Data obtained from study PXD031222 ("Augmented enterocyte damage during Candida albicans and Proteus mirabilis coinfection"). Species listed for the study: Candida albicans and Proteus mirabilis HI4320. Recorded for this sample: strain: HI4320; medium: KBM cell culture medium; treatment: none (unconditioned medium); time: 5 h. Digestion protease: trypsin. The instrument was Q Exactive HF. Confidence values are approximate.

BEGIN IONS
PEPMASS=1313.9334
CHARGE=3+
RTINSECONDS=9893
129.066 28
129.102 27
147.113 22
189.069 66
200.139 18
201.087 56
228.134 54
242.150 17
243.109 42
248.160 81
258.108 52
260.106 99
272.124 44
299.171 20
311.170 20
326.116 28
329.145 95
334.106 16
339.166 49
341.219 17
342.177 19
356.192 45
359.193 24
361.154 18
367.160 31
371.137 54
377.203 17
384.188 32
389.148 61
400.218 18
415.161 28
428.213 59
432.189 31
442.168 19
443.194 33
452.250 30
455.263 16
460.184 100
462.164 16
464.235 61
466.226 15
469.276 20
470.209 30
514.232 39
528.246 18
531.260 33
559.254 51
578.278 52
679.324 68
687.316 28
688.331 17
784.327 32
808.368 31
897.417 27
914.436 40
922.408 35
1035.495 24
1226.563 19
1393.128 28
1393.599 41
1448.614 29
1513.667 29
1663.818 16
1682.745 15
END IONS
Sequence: MGAEAVQNLLQSMDLEQEC[Carbamidomethyl]ETLREELNETNSETK
Confidence: 99%
Other candidates: nothing close
Modified residues: carbamidomethylation on C19
Formula: C159H263N45O65S3
Explained intensity: 79%
Backbone bonds with an ion: 18 of 33
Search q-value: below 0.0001
Taxon: Proteus mirabilis
Observed mass: 3938.778 Da
Residues the ladder does not order: M1-G2, N8-L9, L10-D14, L15-E20, T21-E25
Explained peaks: {"int GA": 129.066, "y1-H2O": 129.102, "y1": 147.113, "b2": 189.069, "int VQ-CO": 200.139, "int AE": 201.087, "int VQ": 228.134, "int LQ": 242.150, "int QN": 243.109, "y2": 248.160, "int EQ": 258.108, "b3": 260.106, "int AEA": 272.124, "int AVQ": 299.171, "int GAEA": 329.145, "int SMD": 334.106, "int NLL": 341.219, "int VQN": 342.177, "int QNL": 356.192, "y3-H2O": 359.193, "a4": 361.154, "b4-H2O": 371.137, "y3": 377.203, "b4": 389.148, "int EAVQ": 428.213, "a5": 432.189, "int VQNL": 455.263, "b5": 460.184, "int QSMD": 462.164, "y4": 464.235, "int QNLL": 469.276, "a6": 531.260, "b6": 559.254, "y5": 578.278, "y6": 679.324, "b7": 687.316, "b8-NH3": 784.327, "y7": 808.368, "b9-NH3": 897.417, "b9": 914.436, "y8": 922.408, "y9": 1035.495, "y20²⁺": 1226.563, "y24-NH3²⁺": 1448.614, "y25²⁺": 1513.667, "y14": 1663.818, "y28-NH3²⁺": 1682.745}